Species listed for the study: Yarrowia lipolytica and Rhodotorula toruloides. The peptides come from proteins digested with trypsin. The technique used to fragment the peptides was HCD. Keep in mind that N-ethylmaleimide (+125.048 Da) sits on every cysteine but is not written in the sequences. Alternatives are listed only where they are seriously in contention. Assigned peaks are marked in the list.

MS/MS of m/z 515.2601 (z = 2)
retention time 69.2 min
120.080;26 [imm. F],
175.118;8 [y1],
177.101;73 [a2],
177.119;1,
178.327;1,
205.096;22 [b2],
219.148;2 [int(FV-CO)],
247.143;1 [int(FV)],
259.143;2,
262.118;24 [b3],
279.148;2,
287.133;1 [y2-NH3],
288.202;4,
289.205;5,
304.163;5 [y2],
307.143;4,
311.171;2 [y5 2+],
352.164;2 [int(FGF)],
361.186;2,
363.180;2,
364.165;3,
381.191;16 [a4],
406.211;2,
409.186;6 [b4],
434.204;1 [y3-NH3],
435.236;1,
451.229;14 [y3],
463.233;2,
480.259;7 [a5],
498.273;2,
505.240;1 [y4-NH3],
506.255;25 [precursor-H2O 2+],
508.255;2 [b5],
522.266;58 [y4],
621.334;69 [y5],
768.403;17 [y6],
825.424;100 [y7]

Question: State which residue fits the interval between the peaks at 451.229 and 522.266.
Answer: Taking the difference yields 71.037, in agreement with alanine (A), residue mass 71.037.

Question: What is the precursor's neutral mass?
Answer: Evaluating 2 × (m/z − 1.00728) gives 1028.506 Da.

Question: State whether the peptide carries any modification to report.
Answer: None.

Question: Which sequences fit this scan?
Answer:
1. GFGFVAFER - firm, 99%

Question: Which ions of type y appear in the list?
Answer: y1, y2, y3, y4, y5, y6 and y7.

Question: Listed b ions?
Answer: b2, b3, b4 and b5.

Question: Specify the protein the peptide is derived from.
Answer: RHTO0S21e00738g1_1 (RHTO0S_21e00738g, A0A061BP75, Rhodotorula toruloides), residues 332 to 340; the same sequence is also encoded elsewhere (other genes: 2).

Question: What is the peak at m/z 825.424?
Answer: That peak, m/z 825.424, is y7: the last 7 residues (GFVAFER), charge 1+.